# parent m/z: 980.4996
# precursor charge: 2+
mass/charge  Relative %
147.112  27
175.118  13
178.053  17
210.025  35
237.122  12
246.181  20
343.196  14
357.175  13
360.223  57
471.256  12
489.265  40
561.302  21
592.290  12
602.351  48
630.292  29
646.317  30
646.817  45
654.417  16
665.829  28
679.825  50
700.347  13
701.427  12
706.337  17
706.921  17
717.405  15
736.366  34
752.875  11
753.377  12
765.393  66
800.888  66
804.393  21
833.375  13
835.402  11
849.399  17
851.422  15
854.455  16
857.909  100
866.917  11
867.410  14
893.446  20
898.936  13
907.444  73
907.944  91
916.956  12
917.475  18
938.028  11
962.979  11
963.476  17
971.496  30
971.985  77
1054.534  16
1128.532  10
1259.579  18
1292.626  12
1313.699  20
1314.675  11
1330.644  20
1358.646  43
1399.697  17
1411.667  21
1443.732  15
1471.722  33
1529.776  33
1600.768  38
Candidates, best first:
#1 VKAFDRHC[Carbamidomethyl]NMVLENVK | very high
Modified residues: carbamidomethylation on C8
Chemical formula: C84H138N26O24S2
Matched intensity: 64%
Bond coverage: 11 of 15
Organism: Mus musculus
Matched peaks: [(147.112, "y1"), (246.181, "y2"), (343.196, "y3-NH3"), (357.175, "internal LEN"), (360.223, "y3"), (471.256, "y4-H2O"), (489.265, "y4"), (561.302, "b5"), (602.351, "y5"), (630.292, "b10²⁺"), (679.825, "b11²⁺"), (700.347, "y11²⁺"), (717.405, "b6"), (736.366, "b12²⁺"), (800.888, "b13²⁺"), (849.399, "b14-NH3²⁺"), (854.455, "b7"), (857.909, "b14²⁺"), (866.917, "y14²⁺"), (867.410, "y14²⁺ iso1"), (898.936, "b15-NH3²⁺"), (907.444, "b15²⁺"), (907.944, "b15²⁺ iso1"), (971.496, "p-H2O²⁺"), (971.985, "p-NH3²⁺"), (1128.532, "b9"), (1259.579, "b10"), (1330.644, "a11"), (1358.646, "b11"), (1399.697, "y11"), (1443.732, "a12"), (1471.722, "b12"), (1600.768, "b13")]

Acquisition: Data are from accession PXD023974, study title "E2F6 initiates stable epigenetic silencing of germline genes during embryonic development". Sampled organism(s): Mus musculus. Recorded for this sample: strain: E14TG2a embryonic stem cells; material: nuclear extract; genotype: 3xHA-E2F6 expressing; treatment: anti-HA immunoprecipitation. Data were collected on Q Exactive Plus.